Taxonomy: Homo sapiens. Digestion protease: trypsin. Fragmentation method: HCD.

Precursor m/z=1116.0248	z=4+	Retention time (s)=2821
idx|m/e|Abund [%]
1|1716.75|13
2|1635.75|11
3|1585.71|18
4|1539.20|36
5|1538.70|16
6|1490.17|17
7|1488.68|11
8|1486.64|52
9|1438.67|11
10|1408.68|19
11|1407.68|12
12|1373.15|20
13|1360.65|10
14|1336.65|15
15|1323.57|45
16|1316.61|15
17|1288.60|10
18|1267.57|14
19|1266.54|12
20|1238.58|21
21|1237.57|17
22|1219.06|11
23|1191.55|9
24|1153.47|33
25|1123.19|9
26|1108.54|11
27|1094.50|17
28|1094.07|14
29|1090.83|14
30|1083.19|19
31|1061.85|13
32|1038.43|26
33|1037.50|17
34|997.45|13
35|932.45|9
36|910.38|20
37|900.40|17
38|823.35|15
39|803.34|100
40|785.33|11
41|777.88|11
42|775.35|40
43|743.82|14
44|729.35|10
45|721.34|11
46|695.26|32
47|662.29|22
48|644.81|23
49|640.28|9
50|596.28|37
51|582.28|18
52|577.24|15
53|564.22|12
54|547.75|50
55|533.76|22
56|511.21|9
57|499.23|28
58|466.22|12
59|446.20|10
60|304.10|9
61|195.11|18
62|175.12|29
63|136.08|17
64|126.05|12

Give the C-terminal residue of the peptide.
Arginine (R)

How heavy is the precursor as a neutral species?
From (m/z − 1.00728) × 4 we get 4460.070 Da.

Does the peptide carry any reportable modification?
Yes. Present: carbamidomethylation on C38.

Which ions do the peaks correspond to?
- imm. Y, 136.08
- y1, 175.12
- PP internal, 195.11
- b4, 446.20
- b9(2+), 499.23
- y8-NH3(2+), 511.21
- b10(2+), 547.75
- y4, 564.22
- y9(2+), 577.24
- b11(2+), 596.28
- b12(2+), 644.81
- y11(2+), 662.29
- y5, 695.26
- y12(2+), 743.82
- a7, 775.35
- b7-H2O, 785.33
- b7, 803.34
- y6, 823.35
- b8, 900.40
- y7, 910.38
- b9, 997.45
- y8, 1038.43
- y29(3+), 1090.83
- b10, 1094.50
- y30(3+), 1123.19
- y9, 1153.47
- b11, 1191.55
- y10, 1266.54
- b12, 1288.60
- b25(2+), 1316.61
- y11, 1323.57
- b26(2+), 1373.15
- b27(2+), 1438.67
- y12, 1486.64
- y26(2+), 1490.17
- y27(2+), 1538.70
- y27(2+) 13C, 1539.20
- y13, 1585.71
- y29(2+), 1635.75
- y14, 1716.75

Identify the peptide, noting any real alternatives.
{"YGPQYGHPPPPPPPPEYGPHADSPVLMVYGLDQSKMNC(cam)DR": 0.98}

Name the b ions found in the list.
b4, b7, b8, b9, b10, b11, b12, b25, b26 and b27.

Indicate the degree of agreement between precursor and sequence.
The calculated m/z is 1116.0186, so the error is +5.6 ppm.